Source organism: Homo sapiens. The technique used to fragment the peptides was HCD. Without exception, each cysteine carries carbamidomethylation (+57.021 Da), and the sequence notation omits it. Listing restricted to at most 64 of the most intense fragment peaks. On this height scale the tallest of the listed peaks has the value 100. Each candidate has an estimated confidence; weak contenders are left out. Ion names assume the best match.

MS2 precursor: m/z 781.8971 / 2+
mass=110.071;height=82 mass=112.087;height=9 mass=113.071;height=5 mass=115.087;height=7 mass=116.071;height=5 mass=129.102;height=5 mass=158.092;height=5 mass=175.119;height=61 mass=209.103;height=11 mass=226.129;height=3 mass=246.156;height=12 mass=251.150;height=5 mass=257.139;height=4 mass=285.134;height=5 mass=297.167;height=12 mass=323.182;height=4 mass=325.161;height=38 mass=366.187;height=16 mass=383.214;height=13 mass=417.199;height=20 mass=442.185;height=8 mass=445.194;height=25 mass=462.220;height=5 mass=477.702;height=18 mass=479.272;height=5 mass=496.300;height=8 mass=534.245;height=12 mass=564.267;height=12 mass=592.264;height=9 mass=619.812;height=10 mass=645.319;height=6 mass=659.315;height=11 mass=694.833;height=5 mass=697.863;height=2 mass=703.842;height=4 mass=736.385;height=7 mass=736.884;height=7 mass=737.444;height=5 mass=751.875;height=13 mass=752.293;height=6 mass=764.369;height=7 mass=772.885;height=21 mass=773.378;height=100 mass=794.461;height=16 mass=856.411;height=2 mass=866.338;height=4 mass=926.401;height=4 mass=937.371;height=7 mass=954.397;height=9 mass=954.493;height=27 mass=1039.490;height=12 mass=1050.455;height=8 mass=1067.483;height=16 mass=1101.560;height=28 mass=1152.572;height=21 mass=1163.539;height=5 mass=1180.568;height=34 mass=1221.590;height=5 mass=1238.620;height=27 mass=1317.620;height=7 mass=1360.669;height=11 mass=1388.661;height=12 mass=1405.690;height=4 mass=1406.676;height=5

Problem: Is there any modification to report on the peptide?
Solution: Yes, modified as follows: cyclisation to pyroglutamate on the N-terminus.

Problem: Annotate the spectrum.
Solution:
175.12	y1
246.16	y2
383.21	y3
496.30	y4
737.44	y7
794.46	y8
954.49	y9
1101.56	y10
1238.62	y11
619.81	y11^2
697.86	y12^2
325.16	b3
462.22	b4
442.19	b8^2
954.40	b9
477.70	b9^2
1067.48	b10
534.25	b10^2
1180.57	b11
1317.62	b12
659.32	b12^2
1388.66	b13
694.83	b13^2
158.09	y1-17
366.19	y3-17
479.27	y4-17
1221.59	y11-17
445.19	b4-17
592.26	b5-17
752.29	b6-17
866.34	b8-17
937.37	b9-17
1050.46	b10-17
1163.54	b11-17
297.17	a3
926.40	a9
1039.49	a10
1152.57	a11
1360.67	a13
772.89	precursor-18^2
773.38	precursor-17^2
209.10	int(HA)
251.15	int(IH)
257.14	int(HF-28)
285.13	int(HF)
110.07	immonium H
112.09	immonium R-17

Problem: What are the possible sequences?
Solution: {"(-17.03)-QGRHFCGGALIHAR": "very strong"}